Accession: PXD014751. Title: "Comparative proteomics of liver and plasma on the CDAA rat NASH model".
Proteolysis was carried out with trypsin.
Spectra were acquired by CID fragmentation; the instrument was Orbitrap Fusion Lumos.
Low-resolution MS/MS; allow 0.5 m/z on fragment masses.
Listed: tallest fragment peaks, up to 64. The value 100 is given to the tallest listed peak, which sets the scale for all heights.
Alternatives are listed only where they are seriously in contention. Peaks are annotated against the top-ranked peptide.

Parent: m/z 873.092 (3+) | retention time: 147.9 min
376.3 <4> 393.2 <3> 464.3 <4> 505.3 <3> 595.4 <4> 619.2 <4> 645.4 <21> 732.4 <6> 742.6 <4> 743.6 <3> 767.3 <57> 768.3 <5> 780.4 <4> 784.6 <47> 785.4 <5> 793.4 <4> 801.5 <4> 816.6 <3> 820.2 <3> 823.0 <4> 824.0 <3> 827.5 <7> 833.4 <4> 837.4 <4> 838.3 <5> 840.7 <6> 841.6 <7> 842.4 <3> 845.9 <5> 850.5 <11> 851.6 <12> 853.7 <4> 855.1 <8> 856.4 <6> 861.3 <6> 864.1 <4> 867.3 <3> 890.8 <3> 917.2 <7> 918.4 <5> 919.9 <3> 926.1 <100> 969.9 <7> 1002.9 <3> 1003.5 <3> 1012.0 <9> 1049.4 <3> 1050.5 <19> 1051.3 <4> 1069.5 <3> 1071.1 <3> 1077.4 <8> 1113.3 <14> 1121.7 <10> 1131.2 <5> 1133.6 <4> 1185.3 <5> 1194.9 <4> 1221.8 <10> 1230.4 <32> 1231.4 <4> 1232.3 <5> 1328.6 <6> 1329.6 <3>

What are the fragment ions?
ion	m/z
y13^2	926.1
b5	767.3
y10^2	784.6
y8^2	645.4
b8	1050.5
y17^2	1113.3
b13^2	850.5
b17^2	1121.7
y15^2	1012.0
y16^2	1077.4
y4	732.4
b10	1328.6
b6	838.3
b5 isotope	768.3
y1	376.3
b2	464.3
y7	1133.6
b3	595.4
y2	505.3
b1	393.2
b10 isotope	1329.6

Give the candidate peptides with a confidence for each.
* [TMT6plex]-YAMGDAPDYDRSQWLNEK[TMT6plex] - high

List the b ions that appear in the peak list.
b1, b2, b3, b5, b6, b8, b10, b13 and b17.

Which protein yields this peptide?
Glutathione S-transferase Mu 1 (Gstm1, P04905), residues 33 to 50 (other genes whose proteins hold it: 1).